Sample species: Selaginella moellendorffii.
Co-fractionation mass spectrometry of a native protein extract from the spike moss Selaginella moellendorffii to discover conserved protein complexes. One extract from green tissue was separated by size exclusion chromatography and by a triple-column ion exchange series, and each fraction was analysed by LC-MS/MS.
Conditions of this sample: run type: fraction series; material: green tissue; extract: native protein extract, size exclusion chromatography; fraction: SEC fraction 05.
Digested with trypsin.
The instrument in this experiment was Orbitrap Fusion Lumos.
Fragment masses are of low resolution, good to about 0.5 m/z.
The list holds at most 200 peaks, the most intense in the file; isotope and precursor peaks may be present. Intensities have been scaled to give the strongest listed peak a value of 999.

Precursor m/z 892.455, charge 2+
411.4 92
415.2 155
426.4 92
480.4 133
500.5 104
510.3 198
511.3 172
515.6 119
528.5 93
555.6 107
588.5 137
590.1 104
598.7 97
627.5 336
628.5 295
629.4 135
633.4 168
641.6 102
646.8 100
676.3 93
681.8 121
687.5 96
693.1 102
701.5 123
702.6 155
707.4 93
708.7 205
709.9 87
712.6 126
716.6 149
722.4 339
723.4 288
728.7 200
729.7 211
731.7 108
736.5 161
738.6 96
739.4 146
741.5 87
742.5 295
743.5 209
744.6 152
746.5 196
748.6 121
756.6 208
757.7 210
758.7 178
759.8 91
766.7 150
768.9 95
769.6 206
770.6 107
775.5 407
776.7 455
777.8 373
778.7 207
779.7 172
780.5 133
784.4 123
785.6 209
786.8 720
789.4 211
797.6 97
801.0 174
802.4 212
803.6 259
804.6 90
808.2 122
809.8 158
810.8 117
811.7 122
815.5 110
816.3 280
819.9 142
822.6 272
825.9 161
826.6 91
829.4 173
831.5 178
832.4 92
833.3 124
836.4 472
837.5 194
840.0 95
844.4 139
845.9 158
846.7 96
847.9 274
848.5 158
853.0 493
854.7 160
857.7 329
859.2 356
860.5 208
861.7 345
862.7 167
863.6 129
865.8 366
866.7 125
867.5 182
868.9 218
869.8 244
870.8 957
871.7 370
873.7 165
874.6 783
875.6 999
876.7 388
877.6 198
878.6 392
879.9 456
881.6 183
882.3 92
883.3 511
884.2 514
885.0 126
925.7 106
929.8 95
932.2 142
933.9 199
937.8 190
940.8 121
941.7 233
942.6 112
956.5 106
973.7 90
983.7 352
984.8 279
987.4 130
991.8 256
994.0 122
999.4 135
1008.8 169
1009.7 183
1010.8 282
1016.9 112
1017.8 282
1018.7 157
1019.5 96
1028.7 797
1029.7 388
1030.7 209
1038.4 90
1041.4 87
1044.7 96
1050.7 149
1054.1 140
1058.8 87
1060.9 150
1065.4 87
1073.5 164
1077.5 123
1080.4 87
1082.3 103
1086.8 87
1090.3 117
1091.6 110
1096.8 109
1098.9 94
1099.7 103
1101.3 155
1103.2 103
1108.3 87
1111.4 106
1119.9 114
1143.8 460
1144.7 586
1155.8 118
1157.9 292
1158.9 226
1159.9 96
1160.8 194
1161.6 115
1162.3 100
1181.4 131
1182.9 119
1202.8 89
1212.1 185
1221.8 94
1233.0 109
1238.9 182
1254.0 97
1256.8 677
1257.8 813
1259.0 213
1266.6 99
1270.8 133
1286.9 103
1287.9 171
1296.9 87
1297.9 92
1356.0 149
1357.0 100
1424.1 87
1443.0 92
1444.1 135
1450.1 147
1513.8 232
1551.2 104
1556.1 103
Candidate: LVESVLDSAKDEYTSK (confidence 99%)
Mods: none | Calculated monoisotopic mass: 1782.8887 Da | Matched intensity: 18% | Backbone bonds with an ion: 11 of 15 | Protein: Uncharacterized protein (SELMODRAFT_270805, D8RFE7) | Residues: 141-156 | Species: Selaginella moellendorffii | Neutral mass: 1782.895 Da | Order not shown by the fragments: L1-V2, Y13-K16
Explained peaks: y(5) (627.5), y(6) (742.5), y(7) (870.8), y(8) (941.7), y(9) (1028.7), y(10) (1143.8), y(11) (1256.8), y(12) (1356.0), y(13) (1443.0), y(14)++ (786.8), b(5) (528.5), b(6) (641.6), b(7) (756.6), b(12) (1286.9), b(4)-H2O (411.4), b(7)-H2O (738.6), a(5) (500.5), prec-H2O++ (883.3), y(7) isotope (871.7), y(8) isotope (942.6), y(9) isotope (1029.7), y(12) isotope (1357.0)